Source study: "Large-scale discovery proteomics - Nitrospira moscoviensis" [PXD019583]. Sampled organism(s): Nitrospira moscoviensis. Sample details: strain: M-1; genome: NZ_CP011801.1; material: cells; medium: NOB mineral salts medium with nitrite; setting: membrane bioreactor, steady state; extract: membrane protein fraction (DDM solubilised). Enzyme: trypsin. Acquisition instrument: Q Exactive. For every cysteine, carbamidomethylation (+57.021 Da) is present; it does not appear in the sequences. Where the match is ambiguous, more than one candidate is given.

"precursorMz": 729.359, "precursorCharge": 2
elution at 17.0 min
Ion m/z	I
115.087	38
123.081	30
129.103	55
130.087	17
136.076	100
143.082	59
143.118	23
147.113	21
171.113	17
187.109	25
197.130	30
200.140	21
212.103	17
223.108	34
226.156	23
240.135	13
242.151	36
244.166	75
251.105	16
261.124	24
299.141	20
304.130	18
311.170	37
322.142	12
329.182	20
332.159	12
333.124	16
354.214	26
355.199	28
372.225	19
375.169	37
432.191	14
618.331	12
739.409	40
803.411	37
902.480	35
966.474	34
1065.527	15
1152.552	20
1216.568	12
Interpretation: AAVSYYGQM(+15.99)VQPK
Assignment confidence: firm, 99%
Other possibilities: nothing close
Mods: oxidation on M9
Formula: C65H100N16O20S
Calculated mass: 1456.7021 Da
Share of listed intensity explained: 80%
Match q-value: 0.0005
Source protein: Putative Carboxymethylenebutenolidase (NITMOv2_2241, A0A0K2GDG4)
Organism: Nitrospira moscoviensis
Precursor neutral mass: 1456.703 Da
Assigned peaks: 147.113: y1, 244.166: y2, 372.225: y3, 618.331: y5, 803.411: y7, 966.474: y8, 1216.568: y10, 143.082: b2, 242.151: b3, 329.182: b4, 129.103: y1-H2O, 130.087: y1-NH3, 226.156: y2-H2O, 354.214: y3-H2O, 355.199: y3-NH3, 739.409: y7-CH4SO, 902.480: y8-CH4SO, 311.170: b4-H2O, 115.087: a2, 143.118: internal AV-CO, 171.113: internal AV, 187.109: internal VS, 223.108: internal SY-CO, 251.105: internal SY, 333.124: internal GQM(+15.99), 375.169: internal QM(+15.99)V, 432.191: internal GQM(+15.99)V, 136.076: Imm-Y